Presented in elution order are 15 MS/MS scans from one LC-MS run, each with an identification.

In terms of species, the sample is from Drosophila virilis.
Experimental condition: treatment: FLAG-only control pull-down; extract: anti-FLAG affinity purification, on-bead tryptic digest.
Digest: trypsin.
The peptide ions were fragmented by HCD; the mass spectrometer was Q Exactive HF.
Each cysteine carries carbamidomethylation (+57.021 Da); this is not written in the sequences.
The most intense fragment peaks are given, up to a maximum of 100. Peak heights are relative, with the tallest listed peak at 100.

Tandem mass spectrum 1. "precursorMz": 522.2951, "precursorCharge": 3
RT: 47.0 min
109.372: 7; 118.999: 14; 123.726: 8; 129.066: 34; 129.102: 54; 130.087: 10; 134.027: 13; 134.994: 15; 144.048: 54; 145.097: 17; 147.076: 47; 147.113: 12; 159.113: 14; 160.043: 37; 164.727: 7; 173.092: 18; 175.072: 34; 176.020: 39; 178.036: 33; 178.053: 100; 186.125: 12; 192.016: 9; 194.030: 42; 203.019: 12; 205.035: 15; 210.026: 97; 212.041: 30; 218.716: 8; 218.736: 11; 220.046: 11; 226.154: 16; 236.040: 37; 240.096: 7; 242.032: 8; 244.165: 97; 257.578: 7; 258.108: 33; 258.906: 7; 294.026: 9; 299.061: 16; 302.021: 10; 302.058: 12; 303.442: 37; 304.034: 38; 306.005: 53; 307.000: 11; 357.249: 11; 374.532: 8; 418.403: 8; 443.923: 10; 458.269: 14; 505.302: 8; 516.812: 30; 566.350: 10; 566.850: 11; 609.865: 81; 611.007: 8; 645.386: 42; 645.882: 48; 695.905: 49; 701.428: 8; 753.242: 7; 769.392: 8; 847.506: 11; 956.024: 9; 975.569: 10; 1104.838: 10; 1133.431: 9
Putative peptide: SSTASVGKFQSKLPK
Conf.: high
Other contenders: none close
Formula: C69H117N19O22 | Protein's organism: Drosophila virilis | Neutral mass: 1563.863 Da
Ions assigned: 129.102 -> y1-H2O+, 130.087 -> y1-NH3+, 147.076 -> a2+, 147.113 -> y1+, 175.072 -> b2+, 226.154 -> y2-H2O+, 244.165 -> y2+, 258.108 -> b3-H2O+, 357.249 -> y3+, 516.812 -> y9++, 566.350 -> y10++, 566.850 -> y10++ isotope, 609.865 -> y11++, 645.386 -> y12++, 645.882 -> y12++ isotope, 695.905 -> y13++, 847.506 -> y7+

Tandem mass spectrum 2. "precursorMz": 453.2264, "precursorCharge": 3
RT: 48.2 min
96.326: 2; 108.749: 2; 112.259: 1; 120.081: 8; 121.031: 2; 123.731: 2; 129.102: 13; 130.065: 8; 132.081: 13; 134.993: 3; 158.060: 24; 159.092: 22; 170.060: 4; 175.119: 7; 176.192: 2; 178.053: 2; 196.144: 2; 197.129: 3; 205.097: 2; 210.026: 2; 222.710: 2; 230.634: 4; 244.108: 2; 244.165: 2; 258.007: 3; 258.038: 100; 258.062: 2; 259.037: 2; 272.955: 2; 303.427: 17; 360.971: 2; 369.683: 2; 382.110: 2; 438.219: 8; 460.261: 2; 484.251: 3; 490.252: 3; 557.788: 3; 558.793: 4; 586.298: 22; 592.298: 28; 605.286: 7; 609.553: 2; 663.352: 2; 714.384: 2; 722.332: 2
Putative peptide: WGFTKYDRER
Conf.: high
Other contenders: none close
Formula: C62H88N18O17 | Protein's organism: Drosophila virilis | Neutral mass: 1356.657 Da
Ions assigned: 120.081 -> immonium F, 159.092 -> immonium W, 175.119 -> y1+, 230.634 -> y3++, 244.108 -> b2+, 369.683 -> y5++, 460.261 -> y3+, 484.251 -> y7++, 557.788 -> y8++, 586.298 -> y9++

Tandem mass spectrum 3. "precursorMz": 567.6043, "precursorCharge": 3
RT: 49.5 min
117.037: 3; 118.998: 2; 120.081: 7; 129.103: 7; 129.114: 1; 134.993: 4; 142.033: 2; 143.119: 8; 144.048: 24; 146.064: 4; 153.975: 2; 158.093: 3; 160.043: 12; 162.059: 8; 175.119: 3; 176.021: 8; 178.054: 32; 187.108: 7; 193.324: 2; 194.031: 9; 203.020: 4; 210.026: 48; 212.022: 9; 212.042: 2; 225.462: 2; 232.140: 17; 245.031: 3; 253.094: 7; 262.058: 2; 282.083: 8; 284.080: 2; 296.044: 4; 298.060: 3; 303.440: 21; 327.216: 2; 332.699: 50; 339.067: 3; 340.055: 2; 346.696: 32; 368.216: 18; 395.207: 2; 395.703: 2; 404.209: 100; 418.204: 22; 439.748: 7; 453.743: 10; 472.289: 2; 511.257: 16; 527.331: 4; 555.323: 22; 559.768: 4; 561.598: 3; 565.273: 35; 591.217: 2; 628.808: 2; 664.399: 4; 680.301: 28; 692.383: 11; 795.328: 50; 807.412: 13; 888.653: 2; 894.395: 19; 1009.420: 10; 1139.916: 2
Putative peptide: GLRVEHDVDDFGEGR
Conf.: high
Other contenders: none close
Formula: C71H109N23O26 | Protein's organism: Drosophila virilis | Neutral mass: 1699.791 Da
Ions assigned: 120.081 -> immonium F, 129.114 -> immonium R, 143.119 -> a2+, 158.093 -> y1-NH3+, 175.119 -> y1+, 232.140 -> y2+, 253.094 -> int HD, 327.216 -> b3+, 346.696 -> b6++, 395.207 -> b7-H2O++, 404.209 -> b7++, 418.204 -> y4+, 453.743 -> b8++, 511.257 -> b9++, 527.331 -> a5+, 555.323 -> b5+, 559.768 -> b10-H2O++, 561.598 -> parent-H2O+++, 565.273 -> y5+, 680.301 -> y6+, 692.383 -> b6+, 795.328 -> y7+, 807.412 -> b7+, 894.395 -> y8+, 1009.420 -> y9+

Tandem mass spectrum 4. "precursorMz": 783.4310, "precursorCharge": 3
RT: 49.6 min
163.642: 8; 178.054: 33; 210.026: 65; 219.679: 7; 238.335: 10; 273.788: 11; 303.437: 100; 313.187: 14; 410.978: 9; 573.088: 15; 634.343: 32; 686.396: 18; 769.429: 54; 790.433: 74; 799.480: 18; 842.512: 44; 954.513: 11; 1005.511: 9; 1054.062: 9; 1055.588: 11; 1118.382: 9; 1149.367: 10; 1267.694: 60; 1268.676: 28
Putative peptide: KLAQAAADPSKPDQQLAAVQAAR
Conf.: fairly high
Other contenders: none close
Formula: C100H170N32O33 | Protein's organism: Drosophila virilis | Neutral mass: 2347.271 Da
Ions assigned: 313.187 -> int LAQ, 634.343 -> y12++, 686.396 -> y7+, 769.429 -> b8+, 790.433 -> y15++, 799.480 -> y8+, 954.513 -> y19++, 1054.062 -> y21++, 1055.588 -> y10+, 1267.694 -> y12+

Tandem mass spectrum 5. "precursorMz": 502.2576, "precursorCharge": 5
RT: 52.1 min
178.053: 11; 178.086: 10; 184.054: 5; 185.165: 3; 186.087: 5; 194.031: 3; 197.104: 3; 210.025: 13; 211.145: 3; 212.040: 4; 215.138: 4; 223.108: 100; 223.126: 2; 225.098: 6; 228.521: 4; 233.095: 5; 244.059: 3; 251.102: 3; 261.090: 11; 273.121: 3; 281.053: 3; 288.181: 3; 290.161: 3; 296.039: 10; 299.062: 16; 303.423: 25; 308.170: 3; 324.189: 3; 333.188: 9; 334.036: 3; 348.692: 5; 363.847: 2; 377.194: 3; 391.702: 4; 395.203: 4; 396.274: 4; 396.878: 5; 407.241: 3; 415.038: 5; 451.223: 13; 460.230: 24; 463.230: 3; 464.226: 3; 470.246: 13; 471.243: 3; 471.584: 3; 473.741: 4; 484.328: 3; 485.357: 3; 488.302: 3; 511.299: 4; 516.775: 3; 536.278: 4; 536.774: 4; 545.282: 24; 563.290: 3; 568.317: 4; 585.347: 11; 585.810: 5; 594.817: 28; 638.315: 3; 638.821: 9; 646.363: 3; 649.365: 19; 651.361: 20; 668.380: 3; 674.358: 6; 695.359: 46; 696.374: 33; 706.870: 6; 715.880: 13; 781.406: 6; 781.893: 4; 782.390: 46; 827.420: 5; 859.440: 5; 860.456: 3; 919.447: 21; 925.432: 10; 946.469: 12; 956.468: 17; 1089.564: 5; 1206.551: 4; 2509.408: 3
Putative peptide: SYGRPISGQMEIVGLHSPQHGTR
Conf.: high
Other contenders: none close
Formula: C107H171N35O33S | Protein's organism: Drosophila virilis | Neutral mass: 2506.252 Da
Ions assigned: 186.087 -> int GQ, 197.104 -> int HS-CO, 211.145 -> int PI, 223.108 -> a2+, 225.098 -> int HS, 233.095 -> b2-H2O+, 251.102 -> b2+, 261.090 -> int ME, 273.121 -> int SGQ, 308.170 -> int GLH, 333.188 -> y3+, 377.194 -> int YGR, 391.702 -> y7++, 395.203 -> int GLHS, 396.878 -> y11+++, 407.241 -> int VGLH, 451.223 -> y8-H2O++, 460.230 -> y8++, 464.226 -> b4+, 470.246 -> y4+, 473.741 -> b9++, 516.775 -> y9++, 536.278 -> y10-H2O++, 536.774 -> y10-NH3++, 545.282 -> y10++, 585.810 -> y11-H2O++, 594.817 -> y11++, 646.363 -> a6+, 651.361 -> y12++, 674.358 -> b6+, 695.359 -> y6+, 706.870 -> y13-H2O++, 715.880 -> y13++, 781.406 -> y14++, 782.390 -> y7+, 919.447 -> y8+, 946.469 -> b9+, 1089.564 -> y10+, 1206.551 -> b11+

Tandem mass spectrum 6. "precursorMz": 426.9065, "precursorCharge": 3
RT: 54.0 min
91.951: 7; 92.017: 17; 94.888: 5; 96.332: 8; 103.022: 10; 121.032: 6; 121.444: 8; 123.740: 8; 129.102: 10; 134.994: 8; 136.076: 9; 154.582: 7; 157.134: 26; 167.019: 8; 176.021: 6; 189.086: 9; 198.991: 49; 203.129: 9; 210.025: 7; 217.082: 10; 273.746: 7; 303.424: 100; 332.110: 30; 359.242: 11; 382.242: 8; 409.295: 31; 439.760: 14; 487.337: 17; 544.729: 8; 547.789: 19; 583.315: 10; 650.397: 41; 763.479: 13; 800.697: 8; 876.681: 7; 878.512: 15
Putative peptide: IASEDLYKLAR
Conf.: high
Other contenders: none close
Formula: C57H95N15O18 | Protein's organism: Drosophila virilis | Neutral mass: 1277.698 Da
Ions assigned: 136.076 -> immonium Y, 157.134 -> a2+, 332.110 -> int SED, 359.242 -> y3+, 382.242 -> y6++, 439.760 -> y7++, 487.337 -> y4+, 547.789 -> y9++, 583.315 -> y10++, 650.397 -> y5+, 763.479 -> y6+, 878.512 -> y7+

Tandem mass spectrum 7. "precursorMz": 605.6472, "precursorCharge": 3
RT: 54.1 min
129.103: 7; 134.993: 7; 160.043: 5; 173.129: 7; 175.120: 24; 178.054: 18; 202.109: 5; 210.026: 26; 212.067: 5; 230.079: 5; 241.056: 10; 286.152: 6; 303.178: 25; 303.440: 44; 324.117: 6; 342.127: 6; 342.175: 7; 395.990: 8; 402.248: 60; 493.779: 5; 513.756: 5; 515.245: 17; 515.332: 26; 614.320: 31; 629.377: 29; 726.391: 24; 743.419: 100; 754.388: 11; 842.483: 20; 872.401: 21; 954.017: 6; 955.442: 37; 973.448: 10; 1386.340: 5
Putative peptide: KQEEVEETVNNLVQR
Conf.: high
Other contenders: none close
Formula: C75H127N23O29 | Protein's organism: Drosophila virilis | Neutral mass: 1813.920 Da
Ions assigned: 175.120 -> y1+, 286.152 -> y2-NH3+, 303.178 -> y2+, 402.248 -> y3+, 515.245 -> b4+, 515.332 -> y4+, 614.320 -> b5+, 629.377 -> y5+, 726.391 -> y6-NH3+, 743.419 -> y6+, 842.483 -> y7+, 872.401 -> b7+, 955.442 -> b8-H2O+, 973.448 -> b8+

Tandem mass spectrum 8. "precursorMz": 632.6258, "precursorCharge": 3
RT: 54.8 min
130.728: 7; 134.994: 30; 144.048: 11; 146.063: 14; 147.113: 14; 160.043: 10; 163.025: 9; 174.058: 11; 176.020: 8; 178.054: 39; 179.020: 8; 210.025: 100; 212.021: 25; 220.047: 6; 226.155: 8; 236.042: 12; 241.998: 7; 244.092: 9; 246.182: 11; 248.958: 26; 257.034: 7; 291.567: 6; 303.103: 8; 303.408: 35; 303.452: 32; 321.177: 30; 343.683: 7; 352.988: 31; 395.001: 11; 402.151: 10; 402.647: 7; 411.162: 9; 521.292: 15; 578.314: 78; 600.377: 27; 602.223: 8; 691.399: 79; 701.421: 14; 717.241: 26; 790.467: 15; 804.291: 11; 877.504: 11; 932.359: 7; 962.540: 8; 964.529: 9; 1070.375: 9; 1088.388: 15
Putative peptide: SDHDFDSQSSVLGSISSK
Conf.: high
Other contenders: none close
Formula: C78H122N22O33 | Protein's organism: Drosophila virilis | Neutral mass: 1894.856 Da
Ions assigned: 147.113 -> y1+, 321.177 -> y3+, 402.647 -> b7++, 521.292 -> y5+, 578.314 -> y6+, 602.223 -> b5+, 691.399 -> y7+, 717.241 -> b6+, 790.467 -> y8+, 804.291 -> b7+, 877.504 -> y9+, 964.529 -> y10+, 1088.388 -> b10-H2O+

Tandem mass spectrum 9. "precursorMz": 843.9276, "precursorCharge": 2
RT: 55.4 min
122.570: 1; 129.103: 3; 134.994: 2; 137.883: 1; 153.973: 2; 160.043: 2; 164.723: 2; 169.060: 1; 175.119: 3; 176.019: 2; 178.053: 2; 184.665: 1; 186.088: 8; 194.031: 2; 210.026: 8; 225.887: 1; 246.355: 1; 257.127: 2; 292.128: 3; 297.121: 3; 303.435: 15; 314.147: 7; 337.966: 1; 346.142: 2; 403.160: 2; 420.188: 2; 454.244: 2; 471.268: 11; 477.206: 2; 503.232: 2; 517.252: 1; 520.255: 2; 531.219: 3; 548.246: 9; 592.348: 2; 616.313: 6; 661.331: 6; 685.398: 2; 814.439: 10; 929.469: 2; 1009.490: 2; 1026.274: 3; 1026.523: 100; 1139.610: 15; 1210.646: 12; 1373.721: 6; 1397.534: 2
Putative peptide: GQQYAIPDETIPAGAR
Conf.: high
Other contenders: none close
Formula: C73H115N21O25 | Protein's organism: Drosophila virilis | Neutral mass: 1685.841 Da
Ions assigned: 169.060 -> b2-NH3+, 175.119 -> y1+, 186.088 -> b2+, 257.127 -> int QQ, 292.128 -> int QY, 297.121 -> b3-NH3+, 314.147 -> b3+, 420.188 -> int QQY, 454.244 -> y5-NH3+, 471.268 -> y5+, 477.206 -> b4+, 520.255 -> a5+, 531.219 -> b5-NH3+, 548.246 -> b5+, 661.331 -> b6+, 685.398 -> y7+, 814.439 -> y8+, 929.469 -> y9+, 1009.490 -> y10-NH3+, 1026.523 -> y10+, 1139.610 -> y11+, 1210.646 -> y12+, 1373.721 -> y13+

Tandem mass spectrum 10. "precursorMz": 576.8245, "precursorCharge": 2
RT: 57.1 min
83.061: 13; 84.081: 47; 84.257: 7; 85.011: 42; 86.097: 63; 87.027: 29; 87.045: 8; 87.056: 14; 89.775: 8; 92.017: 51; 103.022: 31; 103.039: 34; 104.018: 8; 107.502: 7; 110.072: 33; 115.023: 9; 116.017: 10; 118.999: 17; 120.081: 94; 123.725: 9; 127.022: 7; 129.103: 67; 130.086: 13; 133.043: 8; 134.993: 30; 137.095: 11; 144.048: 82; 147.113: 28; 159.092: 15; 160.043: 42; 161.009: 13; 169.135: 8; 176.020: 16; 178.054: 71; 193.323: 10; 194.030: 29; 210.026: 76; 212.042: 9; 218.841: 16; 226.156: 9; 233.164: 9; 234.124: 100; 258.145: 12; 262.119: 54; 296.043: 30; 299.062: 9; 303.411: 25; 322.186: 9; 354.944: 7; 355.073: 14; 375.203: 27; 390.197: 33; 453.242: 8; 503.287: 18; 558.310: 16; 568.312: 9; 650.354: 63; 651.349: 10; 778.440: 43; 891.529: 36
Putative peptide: NFLKFINEK
Conf.: high
Other contenders: none close
Formula: C55H85N13O14 | Protein's organism: Drosophila virilis | Neutral mass: 1151.634 Da
Ions assigned: 84.081 -> immonium K-NH3, 86.097 -> immonium L/I, 87.056 -> a1+, 120.081 -> immonium F, 129.103 -> y1-H2O+, 130.086 -> y1-NH3+, 147.113 -> y1+, 234.124 -> a2+, 258.145 -> y2-H2O+, 262.119 -> b2+, 375.203 -> b3+, 390.197 -> y3+, 503.287 -> y4+, 568.312 -> parent-NH3++, 650.354 -> b5+, 778.440 -> y6+, 891.529 -> y7+

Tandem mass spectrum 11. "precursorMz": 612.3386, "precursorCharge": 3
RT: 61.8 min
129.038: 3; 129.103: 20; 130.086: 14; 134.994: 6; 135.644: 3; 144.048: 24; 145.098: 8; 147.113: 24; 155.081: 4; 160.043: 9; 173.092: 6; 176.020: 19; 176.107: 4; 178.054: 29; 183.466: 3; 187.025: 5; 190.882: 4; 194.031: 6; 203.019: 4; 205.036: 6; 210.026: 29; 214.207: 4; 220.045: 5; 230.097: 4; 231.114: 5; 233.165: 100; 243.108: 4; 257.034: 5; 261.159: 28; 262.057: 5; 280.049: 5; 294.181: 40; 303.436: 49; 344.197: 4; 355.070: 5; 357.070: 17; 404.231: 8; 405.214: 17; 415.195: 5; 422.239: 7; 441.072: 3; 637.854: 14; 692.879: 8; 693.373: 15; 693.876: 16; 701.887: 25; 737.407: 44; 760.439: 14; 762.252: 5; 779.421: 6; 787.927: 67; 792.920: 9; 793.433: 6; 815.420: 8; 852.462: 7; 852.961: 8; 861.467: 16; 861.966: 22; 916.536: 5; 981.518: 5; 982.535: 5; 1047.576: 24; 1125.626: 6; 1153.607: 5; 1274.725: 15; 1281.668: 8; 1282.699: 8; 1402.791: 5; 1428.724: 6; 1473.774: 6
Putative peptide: LFTAQNIMRPQIQFK
Conf.: high
Other contenders: none close
Formula: C84H135N23O21S | Protein's organism: Drosophila virilis | Neutral mass: 1833.994 Da
Ions assigned: 129.103 -> y1-H2O+, 130.086 -> y1-NH3+, 145.098 -> int TA-CO, 147.113 -> y1+, 155.081 -> int TA-H2O, 173.092 -> int TA, 233.165 -> a2+, 243.108 -> int QN, 261.159 -> b2+, 294.181 -> y2+, 344.197 -> b3-H2O+, 404.231 -> y3-H2O+, 405.214 -> y3-NH3+, 415.195 -> int TAQN, 422.239 -> y3+, 637.854 -> y10++, 693.373 -> y11-NH3++, 693.876 -> y11-NH3++ isotope, 701.887 -> y11++, 737.407 -> y12++, 760.439 -> y6+, 779.421 -> y13-NH3++, 787.927 -> y13++, 852.462 -> y14-H2O++, 852.961 -> y14-H2O++ isotope, 861.467 -> y14++, 861.966 -> y14++ isotope, 916.536 -> y7+, 1047.576 -> y8+

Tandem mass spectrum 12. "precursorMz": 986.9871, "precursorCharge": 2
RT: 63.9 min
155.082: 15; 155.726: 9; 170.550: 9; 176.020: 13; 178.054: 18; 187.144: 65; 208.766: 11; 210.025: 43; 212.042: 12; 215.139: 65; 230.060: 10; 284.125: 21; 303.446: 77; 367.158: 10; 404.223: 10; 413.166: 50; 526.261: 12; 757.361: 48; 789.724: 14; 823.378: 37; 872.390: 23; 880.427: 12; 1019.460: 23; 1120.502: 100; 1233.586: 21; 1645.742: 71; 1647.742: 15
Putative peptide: TILPGEEITFDYQYQR
Conf.: fairly high
Other contenders: none close
Formula: C90H133N21O29 | Protein's organism: Drosophila virilis | Neutral mass: 1971.960 Da
Ions assigned: 155.082 -> int PG, 187.144 -> a2+, 215.139 -> b2+, 284.125 -> int PGE, 413.166 -> int PGEE, 757.361 -> y5+, 823.378 -> y13++, 872.390 -> y6+, 1019.460 -> y7+, 1120.502 -> y8+, 1233.586 -> y9+, 1645.742 -> y13+

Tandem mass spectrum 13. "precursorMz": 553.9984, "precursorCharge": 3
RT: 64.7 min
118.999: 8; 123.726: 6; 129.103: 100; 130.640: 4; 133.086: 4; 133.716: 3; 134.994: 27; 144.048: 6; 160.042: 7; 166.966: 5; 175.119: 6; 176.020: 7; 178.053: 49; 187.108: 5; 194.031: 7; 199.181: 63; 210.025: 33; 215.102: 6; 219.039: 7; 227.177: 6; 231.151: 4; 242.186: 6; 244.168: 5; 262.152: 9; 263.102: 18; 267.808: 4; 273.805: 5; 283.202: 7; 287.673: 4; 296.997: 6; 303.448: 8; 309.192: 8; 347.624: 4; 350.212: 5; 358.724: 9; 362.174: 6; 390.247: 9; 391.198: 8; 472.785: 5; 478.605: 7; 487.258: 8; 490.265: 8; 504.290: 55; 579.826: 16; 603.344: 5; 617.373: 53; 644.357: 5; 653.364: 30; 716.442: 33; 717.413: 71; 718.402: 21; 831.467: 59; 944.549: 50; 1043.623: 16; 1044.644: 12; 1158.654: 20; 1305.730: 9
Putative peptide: IIKFDVLDVLNKSR
Conf.: high
Other contenders: none close
Formula: C76H130N20O21 | Protein's organism: Drosophila virilis | Neutral mass: 1658.973 Da
Ions assigned: 175.119 -> y1+, 187.108 -> int DV-CO, 199.181 -> a2+, 215.102 -> int DV, 227.177 -> b2+, 242.186 -> int IK, 262.152 -> y2+, 263.102 -> int FD, 309.192 -> b5++, 350.212 -> b6-NH3++, 358.724 -> b6++, 362.174 -> int FDV, 390.247 -> y3+, 391.198 -> int KFD, 472.785 -> b8++, 487.258 -> y4-NH3+, 490.265 -> int KFDV, 504.290 -> y4+, 579.826 -> y10++, 617.373 -> b5+, 644.357 -> y11-H2O++, 653.364 -> y11++, 716.442 -> b6+, 717.413 -> y12++, 831.467 -> y7+, 944.549 -> b8+, 1043.623 -> b9+, 1158.654 -> y10+, 1305.730 -> y11+

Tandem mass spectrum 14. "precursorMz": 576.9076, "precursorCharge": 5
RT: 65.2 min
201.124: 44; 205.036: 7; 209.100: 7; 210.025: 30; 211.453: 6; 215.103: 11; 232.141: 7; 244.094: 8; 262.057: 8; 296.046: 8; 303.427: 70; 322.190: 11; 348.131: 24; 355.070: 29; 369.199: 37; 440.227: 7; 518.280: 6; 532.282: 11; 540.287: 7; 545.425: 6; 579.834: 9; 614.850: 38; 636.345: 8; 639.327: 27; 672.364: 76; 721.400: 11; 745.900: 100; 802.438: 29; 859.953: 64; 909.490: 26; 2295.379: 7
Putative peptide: IAHGKVDVNEVDLFDAFRVATTIHGR
Conf.: fairly high
Other contenders: none close
Formula: C128H202N38O38 | Protein's organism: Drosophila virilis | Neutral mass: 2879.502 Da
Ions assigned: 215.103 -> int VD, 232.141 -> y2+, 244.094 -> int NE, 322.190 -> b3+, 369.199 -> y3+, 532.282 -> b10++, 614.850 -> y11++, 639.327 -> b12++, 672.364 -> y12++, 721.400 -> b7+, 745.900 -> y13++, 802.438 -> y14++, 859.953 -> y15++, 909.490 -> y16++

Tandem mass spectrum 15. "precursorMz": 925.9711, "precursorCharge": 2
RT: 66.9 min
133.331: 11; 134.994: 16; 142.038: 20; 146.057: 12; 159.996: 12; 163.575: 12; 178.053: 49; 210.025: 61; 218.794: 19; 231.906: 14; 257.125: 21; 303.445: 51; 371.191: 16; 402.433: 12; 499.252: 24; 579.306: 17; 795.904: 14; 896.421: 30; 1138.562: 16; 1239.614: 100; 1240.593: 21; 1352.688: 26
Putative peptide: IEQQITELVQAYEMR
Conf.: fairly high
Other contenders: none close
Formula: C80H131N21O27S | Neutral mass: 1849.928 Da
Ions assigned: 371.191 -> b3+, 499.252 -> b4+, 795.904 -> y13-H2O++, 896.421 -> y7+, 1138.562 -> y9+, 1239.614 -> y10+, 1352.688 -> y11+